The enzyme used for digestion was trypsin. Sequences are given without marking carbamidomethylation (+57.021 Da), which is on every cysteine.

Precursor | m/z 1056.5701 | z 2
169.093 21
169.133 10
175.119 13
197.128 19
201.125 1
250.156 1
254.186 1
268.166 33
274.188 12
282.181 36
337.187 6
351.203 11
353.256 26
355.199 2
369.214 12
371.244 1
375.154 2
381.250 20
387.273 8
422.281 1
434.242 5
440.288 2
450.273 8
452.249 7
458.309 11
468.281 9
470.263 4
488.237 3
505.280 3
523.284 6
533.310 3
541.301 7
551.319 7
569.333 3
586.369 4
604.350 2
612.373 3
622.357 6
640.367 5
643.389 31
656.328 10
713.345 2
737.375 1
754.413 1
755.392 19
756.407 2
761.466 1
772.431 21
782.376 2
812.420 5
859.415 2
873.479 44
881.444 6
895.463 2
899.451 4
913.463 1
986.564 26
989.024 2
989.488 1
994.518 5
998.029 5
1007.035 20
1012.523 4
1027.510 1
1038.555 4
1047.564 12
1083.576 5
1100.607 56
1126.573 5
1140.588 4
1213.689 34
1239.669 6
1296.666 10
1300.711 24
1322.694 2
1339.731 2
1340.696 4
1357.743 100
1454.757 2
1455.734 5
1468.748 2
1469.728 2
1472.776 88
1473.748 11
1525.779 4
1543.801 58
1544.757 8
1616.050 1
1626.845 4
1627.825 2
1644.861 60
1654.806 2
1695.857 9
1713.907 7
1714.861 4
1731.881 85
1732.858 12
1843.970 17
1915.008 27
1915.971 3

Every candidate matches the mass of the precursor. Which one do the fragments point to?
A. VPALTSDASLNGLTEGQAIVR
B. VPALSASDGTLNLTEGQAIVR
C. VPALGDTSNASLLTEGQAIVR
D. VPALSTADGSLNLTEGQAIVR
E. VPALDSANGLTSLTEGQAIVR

Result: D, VPALSTADGSLNLTEGQAIVR. In terms of matched b and y ions, the counts are 24 for A, 26 for B, 20 for C, 31 for D and 20 for E.

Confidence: 0.99
Peaks accounted for: 169.13 -> a2, 175.12 -> y1, 197.13 -> b2, 201.13 -> int LS, 250.16 -> b3-H2O, 268.17 -> b3, 274.19 -> y2, 282.18 -> int PAL, 353.26 -> a4, 369.21 -> int PALS, 375.15 -> int STAD, 381.25 -> b4, 387.27 -> y3, 440.29 -> a5, 450.27 -> b5-H2O, 458.31 -> y4, 468.28 -> b5, 470.26 -> int PALST, 541.30 -> int PALSTA, 551.32 -> b6-H2O, 569.33 -> b6, 586.37 -> y5, 612.37 -> a7, 622.36 -> b7-H2O, 640.37 -> b7, 643.39 -> y6, 737.38 -> b8-H2O, 754.41 -> y7-H2O, 755.39 -> b8, 772.43 -> y7, 812.42 -> b9, 873.48 -> y8, 881.44 -> b10-H2O, 899.45 -> b10, 986.56 -> y9, 994.52 -> b11-H2O, 998.03 -> y20-H2O^2, 1007.04 -> y20^2, 1012.52 -> b11, 1047.56 -> p-H2O^2, 1083.58 -> y10-NH3, 1100.61 -> y10, 1126.57 -> b12, 1213.69 -> y11, 1239.67 -> b13, 1300.71 -> y12, 1322.69 -> b14-H2O, 1339.73 -> y13-H2O, 1340.70 -> b14, 1357.74 -> y13, 1454.76 -> y14-H2O, 1455.73 -> y14-NH3, 1472.78 -> y14, 1525.78 -> y15-H2O, 1543.80 -> y15, 1626.85 -> y16-H2O, 1627.83 -> y16-NH3, 1644.86 -> y16, 1714.86 -> y17-NH3, 1731.88 -> y17